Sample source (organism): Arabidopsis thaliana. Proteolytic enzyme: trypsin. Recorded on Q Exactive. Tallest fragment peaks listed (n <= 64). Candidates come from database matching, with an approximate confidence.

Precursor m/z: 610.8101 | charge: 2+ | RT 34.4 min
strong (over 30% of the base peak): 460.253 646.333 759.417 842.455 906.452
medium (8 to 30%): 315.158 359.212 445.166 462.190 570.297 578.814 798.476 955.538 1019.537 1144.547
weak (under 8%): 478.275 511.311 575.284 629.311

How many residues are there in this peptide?
The peptide is 10 residues long.

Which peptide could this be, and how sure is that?
SNLM[Oxidation]LWTSPR (prob. 0.99)

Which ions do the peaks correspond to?
y5-NH3++ at 315.16, y4+ at 460.25, b5+ at 575.28, prec-CH4SO++ at 578.81, y5-NH3+ at 629.31, y5+ at 646.33, y6+ at 759.42, y7-CH4SO+ at 842.46, y7+ at 906.45, y8-CH4SO+ at 955.54, y8+ at 1019.54

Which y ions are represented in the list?
y4, y5, y6, y7 and y8.

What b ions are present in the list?
b5.

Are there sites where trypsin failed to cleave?
No, none.